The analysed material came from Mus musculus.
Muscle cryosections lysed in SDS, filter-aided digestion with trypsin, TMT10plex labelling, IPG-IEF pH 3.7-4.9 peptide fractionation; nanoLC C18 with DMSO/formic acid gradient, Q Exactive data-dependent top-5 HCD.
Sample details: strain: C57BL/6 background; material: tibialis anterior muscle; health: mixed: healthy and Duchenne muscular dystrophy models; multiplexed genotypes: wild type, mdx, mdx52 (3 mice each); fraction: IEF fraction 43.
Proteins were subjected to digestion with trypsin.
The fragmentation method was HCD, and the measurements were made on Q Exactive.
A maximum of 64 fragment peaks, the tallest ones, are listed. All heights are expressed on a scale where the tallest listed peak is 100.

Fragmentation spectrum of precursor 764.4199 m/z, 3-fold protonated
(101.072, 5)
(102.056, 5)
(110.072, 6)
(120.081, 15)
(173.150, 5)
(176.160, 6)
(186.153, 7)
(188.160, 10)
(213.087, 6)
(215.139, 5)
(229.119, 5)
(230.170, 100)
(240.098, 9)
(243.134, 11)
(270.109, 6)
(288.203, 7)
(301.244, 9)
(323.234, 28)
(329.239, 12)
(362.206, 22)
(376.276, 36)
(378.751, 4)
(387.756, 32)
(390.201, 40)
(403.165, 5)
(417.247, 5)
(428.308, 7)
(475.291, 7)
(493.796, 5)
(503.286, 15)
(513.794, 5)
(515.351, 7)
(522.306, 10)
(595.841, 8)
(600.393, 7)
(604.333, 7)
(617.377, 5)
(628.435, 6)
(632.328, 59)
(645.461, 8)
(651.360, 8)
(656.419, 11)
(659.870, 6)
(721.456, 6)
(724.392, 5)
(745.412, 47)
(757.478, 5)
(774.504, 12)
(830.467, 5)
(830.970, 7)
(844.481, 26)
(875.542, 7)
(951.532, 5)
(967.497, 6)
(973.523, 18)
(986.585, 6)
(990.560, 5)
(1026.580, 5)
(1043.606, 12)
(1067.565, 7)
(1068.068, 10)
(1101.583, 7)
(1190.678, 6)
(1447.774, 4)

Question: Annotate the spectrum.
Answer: 230.170: intact tag, 632.328: b3, 745.412: b4, 390.201: b1, 376.276: y1, 387.756: y4++, 323.234: y3++, 844.481: b5, 362.206: a1, 973.523: b6, 120.081: imm F, 503.286: b2, 1043.606: y7, 774.504: y4, 243.134: internal LE, 522.306: y7++, 595.841: y8++, 651.360: y9-NH3++, 645.461: y3, 604.333: a3, 1101.583: b7, 475.291: a2, 830.970: y12++ iso1, 515.351: y2-NH3, 659.870: y9++, 1190.678: y8, 270.109: internal GPD, 986.585: y6, 628.435: y3-NH3, 213.087: internal PD, 757.478: y4-NH3, 830.467: y12++, 215.139: internal LE-CO, 493.796: y6++, 101.072: imm Q, 102.056: imm E, 513.794: y7-NH3++, 229.119: internal VE, 951.532: y14++, 1026.580: y7-NH3, 724.392: y10++, 378.751: y4-H2O++, 1447.774: y10

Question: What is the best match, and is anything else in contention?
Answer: [TMT6plex]-C[Carbamidomethyl]LELVEQFGPDELRK[TMT6plex]
Estimated confidence: 99%

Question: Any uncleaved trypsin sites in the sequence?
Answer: The number of missed sites is 1: after R14.

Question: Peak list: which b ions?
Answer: b1, b2, b3, b4, b5, b6 and b7.